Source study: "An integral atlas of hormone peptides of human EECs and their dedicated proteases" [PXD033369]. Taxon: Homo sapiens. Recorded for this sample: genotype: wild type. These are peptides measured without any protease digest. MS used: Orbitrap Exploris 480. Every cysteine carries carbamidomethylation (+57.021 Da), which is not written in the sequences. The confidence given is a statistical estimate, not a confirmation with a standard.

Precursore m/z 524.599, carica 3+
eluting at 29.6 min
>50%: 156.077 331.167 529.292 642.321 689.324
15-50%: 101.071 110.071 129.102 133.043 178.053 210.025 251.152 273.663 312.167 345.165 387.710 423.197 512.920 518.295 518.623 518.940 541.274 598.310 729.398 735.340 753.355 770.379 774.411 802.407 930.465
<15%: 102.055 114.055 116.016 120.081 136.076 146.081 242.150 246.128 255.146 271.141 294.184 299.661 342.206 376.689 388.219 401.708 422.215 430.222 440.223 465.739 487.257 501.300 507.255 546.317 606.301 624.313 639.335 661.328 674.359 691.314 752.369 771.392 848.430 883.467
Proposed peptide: LRCVCLQTTQGVH
Probability correct: 0.99
Theoretical neutral mass: 1570.7708 Da
Matched intensity: 59%
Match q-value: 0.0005
Protein match: C-X-C motif chemokine 5 (CXCL5, P42830)
Residues: 47-59
Taxon: Homo sapiens
Fragment annotation: 689.324: b5 | 642.321: y6 | 156.077: y1 | 529.292: b4 | 802.407: b6 | 753.355: y7-NH3 | 541.274: y5 | 133.043: imm. C(cam) | 345.165: b5 2+ | 101.071: imm. Q | 312.167: y3 | 774.411: a6 | 110.071: imm. H | 930.465: b7 | 770.379: y7 | 423.197: y4-NH3 | 501.300: a4 | 401.708: b6 2+ | 440.223: y4 | 507.255: b8-H2O 2+ | 661.328: a5 | 430.222: b3 | 752.369: y7-H2O | 242.150: int LQ | 883.467: y8 | 624.313: y6-H2O | 376.689: y7-H2O 2+ | 422.215: y4-H2O | 255.146: y2 | 271.141: y5 2+ | 465.739: b7 2+